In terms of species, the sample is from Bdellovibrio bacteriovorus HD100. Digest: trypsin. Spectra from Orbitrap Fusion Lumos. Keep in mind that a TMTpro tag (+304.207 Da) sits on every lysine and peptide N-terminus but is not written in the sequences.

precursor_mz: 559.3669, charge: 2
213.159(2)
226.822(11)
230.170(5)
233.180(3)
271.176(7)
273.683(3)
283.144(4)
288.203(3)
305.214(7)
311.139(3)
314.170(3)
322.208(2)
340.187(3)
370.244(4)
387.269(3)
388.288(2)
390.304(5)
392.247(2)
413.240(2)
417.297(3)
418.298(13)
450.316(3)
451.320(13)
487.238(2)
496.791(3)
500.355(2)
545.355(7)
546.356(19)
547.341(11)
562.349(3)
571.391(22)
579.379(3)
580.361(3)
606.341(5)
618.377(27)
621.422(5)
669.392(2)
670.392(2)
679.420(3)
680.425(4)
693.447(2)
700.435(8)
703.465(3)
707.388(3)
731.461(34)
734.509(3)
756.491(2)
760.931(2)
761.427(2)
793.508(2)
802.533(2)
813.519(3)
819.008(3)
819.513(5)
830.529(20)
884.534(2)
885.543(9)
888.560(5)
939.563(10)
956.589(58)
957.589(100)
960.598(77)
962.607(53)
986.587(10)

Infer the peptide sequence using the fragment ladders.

Taking the precursor at m/z 559.3669 with its charge of 2+, we get a neutral mass of 1116.719 Da.

With water plus a proton (19.018) as the starting point, the y ladder from the C-terminus reads:
y2 288.203: +269.185 = maybe L/I + R; order not shown
y3 387.269: +99.066 = V
y4 500.355: +113.086 = L/I
y5 571.391: +71.036 = A
y6 700.435: +129.044 = E
Delta (MH+ - last y): 417.29 = L/I with the terminal +304.21

Beginning at a proton (1.007), read the b ions from the N-terminus:
b1 418.298: +417.291 = L/I with the terminal +304.21
b2 547.341: +129.043 = E
b3 618.377: +71.036 = A
b4 731.461: +113.084 = L/I
b5 830.529: +99.068 = V
Taking water and the last b ion from MH+ leaves 269.19 = maybe L/I + R; order not shown

Together the steps give LEALV[269.185], with each open stretch written as its mass. L = Leu or Ile.

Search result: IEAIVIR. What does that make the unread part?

269.185 Da is IR, whose residues add up to 269.185.
Peptide mass: 1116.719 Da (calculated).

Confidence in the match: 0.95
Matched peaks:
271.18,y2-NH3
288.20,y2
305.21,whole tag
314.17,int. EAI
370.24,y3-NH3
387.27,y3
390.30,a1
413.24,int. EAIV
418.30,b1
500.36,y4
547.34,b2
571.39,y5
618.38,b3
700.44,y6
703.47,a4
731.46,b4
802.53,a5
830.53,b5